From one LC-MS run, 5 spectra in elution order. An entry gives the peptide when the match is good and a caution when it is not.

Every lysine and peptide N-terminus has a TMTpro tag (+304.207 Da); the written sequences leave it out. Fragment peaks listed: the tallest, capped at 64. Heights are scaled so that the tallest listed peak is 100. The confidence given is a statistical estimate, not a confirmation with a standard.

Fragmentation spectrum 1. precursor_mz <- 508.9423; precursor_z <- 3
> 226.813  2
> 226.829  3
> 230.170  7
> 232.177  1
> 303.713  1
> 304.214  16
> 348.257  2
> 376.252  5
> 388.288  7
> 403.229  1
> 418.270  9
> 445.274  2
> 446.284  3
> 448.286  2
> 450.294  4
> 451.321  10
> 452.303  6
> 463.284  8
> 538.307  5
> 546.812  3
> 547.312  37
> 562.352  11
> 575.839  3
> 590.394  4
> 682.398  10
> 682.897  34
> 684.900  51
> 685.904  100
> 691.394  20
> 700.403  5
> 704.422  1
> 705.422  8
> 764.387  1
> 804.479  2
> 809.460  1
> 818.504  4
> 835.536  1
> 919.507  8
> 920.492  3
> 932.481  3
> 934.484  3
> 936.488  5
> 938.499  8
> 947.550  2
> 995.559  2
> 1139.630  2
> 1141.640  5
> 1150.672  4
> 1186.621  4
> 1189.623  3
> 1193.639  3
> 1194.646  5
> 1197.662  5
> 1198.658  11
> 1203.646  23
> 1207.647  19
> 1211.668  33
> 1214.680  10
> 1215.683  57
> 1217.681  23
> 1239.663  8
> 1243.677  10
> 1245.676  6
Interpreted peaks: none made
Ranking: unknown
Observed mass: 1523.805 Da
Part of the spectrum fits: ASVEIDRK, charge 3, m/z 509.31; its peaks: y1 451.321, b2 463.284, b3 562.352, b4 691.394, b5 804.479, y4 835.536, b6 919.507, y7 1150.672

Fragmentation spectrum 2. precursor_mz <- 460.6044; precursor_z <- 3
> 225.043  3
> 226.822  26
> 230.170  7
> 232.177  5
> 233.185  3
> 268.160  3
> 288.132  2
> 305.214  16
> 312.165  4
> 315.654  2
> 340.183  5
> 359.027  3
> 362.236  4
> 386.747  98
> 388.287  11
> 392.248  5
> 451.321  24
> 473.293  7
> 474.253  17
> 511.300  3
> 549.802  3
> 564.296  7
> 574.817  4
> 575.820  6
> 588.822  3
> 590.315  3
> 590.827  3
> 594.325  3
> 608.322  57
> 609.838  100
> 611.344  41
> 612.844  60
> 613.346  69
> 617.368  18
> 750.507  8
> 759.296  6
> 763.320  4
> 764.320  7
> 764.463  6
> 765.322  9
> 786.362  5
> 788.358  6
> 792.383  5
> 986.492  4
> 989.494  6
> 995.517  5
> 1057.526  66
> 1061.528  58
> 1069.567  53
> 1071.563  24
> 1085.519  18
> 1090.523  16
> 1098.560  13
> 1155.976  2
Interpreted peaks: none made
Ranking: unassigned
Observed mass: 1378.791 Da

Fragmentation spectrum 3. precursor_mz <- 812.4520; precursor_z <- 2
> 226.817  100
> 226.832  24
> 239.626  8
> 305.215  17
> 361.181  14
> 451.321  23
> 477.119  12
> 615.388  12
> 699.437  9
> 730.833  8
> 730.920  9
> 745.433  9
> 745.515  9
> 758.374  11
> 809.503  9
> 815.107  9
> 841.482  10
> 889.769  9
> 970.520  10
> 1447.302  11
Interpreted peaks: none made
Ranking: unknown
Observed mass: 1622.889 Da

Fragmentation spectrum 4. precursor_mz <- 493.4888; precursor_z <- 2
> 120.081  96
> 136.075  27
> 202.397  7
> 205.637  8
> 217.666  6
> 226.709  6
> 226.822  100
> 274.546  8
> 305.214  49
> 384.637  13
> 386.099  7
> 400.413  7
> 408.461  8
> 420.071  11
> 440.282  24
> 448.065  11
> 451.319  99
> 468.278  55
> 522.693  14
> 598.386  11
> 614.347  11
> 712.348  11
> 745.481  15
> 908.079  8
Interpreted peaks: none made
Ranking: unknown
Observed mass: 984.963 Da

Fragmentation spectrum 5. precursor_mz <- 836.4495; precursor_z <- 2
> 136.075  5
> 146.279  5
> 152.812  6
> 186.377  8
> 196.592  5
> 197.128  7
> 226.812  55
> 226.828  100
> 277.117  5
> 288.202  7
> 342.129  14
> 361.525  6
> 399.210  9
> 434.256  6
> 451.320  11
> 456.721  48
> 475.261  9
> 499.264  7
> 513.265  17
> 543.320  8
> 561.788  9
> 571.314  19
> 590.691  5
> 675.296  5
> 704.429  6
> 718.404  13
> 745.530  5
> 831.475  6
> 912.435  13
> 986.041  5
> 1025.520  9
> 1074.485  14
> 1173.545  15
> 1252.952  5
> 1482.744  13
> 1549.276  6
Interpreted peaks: none made
Ranking: no peptide assigned
Observed mass: 1670.884 Da

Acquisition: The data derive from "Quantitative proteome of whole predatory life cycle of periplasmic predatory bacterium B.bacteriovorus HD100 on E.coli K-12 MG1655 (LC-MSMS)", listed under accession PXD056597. Derived from Bdellovibrio bacteriovorus HD100. Sample conditions: strain: HD100 and K-12 MG1655; material: cell pellet; genotype: wild type; medium: Ca/HEPES buffer. Proteins were subjected to digestion with trypsin. MS/MS acquired on Orbitrap Fusion Lumos.